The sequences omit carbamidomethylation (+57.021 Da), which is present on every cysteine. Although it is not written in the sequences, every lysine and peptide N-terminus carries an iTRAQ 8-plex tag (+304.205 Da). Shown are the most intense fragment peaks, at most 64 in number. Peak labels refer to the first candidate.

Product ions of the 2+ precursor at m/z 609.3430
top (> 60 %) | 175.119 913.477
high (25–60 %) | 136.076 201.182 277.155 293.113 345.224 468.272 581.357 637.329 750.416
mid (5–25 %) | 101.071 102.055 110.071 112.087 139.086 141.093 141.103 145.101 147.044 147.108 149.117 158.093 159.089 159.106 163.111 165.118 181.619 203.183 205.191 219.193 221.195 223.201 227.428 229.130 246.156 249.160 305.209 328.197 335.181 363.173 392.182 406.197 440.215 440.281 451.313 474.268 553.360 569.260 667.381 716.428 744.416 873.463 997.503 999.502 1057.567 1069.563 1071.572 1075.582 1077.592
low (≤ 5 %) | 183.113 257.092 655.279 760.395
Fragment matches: Imm-E = 102.055 | Imm-R-NH3 = 112.087 | Imm-Y = 136.076 | y(1)-NH3 = 158.093 | y(1) = 175.119 | y(2)-NH3 = 229.130 | y(2) = 246.156 | LY-CO internal = 249.160 | LY internal = 277.155 | YE internal = 293.113 | y(3)-NH3 = 328.197 | y(3) = 345.224 | YEV internal = 392.182 | LYE internal = 406.197 | a(1) = 440.281 | b(1) = 468.272 | y(4) = 474.268 | a(2) = 553.360 | b(2) = 581.357 | y(5) = 637.329 | a(3) = 716.428 | b(3) = 744.416 | y(6) = 750.416 | b(4) = 873.463
Top hit: YLYEVAR (99%)
Mods: only the fixed ones
Elemental formula: C50[13C]7H88N13[15N]O15
Monoisotopic mass: 1216.6759 Da
Matched intensity: 53%
Cleavages seen: 6 of 6
Order not shown by the fragments: none

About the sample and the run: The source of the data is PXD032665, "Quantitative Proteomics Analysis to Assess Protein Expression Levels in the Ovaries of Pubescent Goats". The sample originates from Capra hircus. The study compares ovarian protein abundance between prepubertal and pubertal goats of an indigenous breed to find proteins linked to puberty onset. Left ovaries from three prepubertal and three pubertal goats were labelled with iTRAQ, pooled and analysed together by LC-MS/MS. The digesting enzyme was trypsin. Acquisition instrument: Q Exactive HF.